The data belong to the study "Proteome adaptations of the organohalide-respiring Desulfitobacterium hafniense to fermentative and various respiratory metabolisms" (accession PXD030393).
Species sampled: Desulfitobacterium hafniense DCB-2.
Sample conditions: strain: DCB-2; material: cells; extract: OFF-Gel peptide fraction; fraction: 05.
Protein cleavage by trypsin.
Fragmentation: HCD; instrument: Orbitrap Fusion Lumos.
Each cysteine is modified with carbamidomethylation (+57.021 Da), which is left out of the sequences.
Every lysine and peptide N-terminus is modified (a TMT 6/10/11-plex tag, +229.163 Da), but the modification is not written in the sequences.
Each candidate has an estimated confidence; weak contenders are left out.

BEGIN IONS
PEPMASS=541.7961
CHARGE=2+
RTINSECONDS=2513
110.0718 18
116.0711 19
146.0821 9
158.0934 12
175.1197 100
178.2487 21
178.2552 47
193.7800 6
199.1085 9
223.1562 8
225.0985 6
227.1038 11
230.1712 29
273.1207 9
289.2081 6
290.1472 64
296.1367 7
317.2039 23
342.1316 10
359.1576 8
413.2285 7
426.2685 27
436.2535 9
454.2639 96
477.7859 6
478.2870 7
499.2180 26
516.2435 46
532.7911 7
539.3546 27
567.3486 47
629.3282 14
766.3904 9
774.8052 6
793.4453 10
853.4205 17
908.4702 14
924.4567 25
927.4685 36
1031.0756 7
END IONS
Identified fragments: immonium H (110.0718); y1-NH3+ (158.0934); y1+ (175.1197); int(PE-CO) (199.1085); int(PE) (227.1038); tag ion (230.1712); y2-NH3+ (273.1207); a1+ (289.2081); y2+ (290.1472); b1+ (317.2039); int(PED) (342.1316); a2+ (426.2685); b2-H2O+ (436.2535); b2+ (454.2639); y4-NH3+ (499.2180); y4+ (516.2435); precursor-H2O++ (532.7911); a3+ (539.3546); b3+ (567.3486); y5+ (629.3282); y6+ (766.3904); b5+ (793.4453); b6+ (908.4702)
Putative peptide: SHIPEDR
ID confidence: 98%
Theoretical neutral mass: 1081.5719 Da | Share of listed intensity explained: 72% | Protein match: ABC transporter related (Dhaf_2258, B8FSS8) | Location: 337-343 | Taxon: Desulfitobacterium hafniense | Cleavage: one end was not made by the enzyme | Residues whose order the peaks leave open: P4-E5